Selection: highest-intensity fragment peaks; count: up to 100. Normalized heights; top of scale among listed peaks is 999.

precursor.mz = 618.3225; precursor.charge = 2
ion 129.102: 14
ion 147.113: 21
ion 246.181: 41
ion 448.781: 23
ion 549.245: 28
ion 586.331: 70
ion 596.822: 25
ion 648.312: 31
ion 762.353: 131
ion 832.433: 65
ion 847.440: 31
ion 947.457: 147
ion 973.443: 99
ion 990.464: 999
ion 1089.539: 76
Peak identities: 147.113 y_1, 246.181 y_2, 549.245 b_4, 648.312 b_5, 762.353 b_6, 990.464 b_8, 1089.539 b_9, 129.102 y_1-H2O, 973.443 b_8-NH3
Peptide: (+43.01)-DRFSVNLDVK
Certainty: 70%
Measured neutral mass: 1234.630 Da

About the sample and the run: The sample was prepared from Homo sapiens. Conditions of this sample: clinical group: ovarian cancer metastasis; extract: ECM enrichment, urea solubilization, trypsin digest. Proteins were digested with trypsin. Instrument of acquisition: Q Exactive.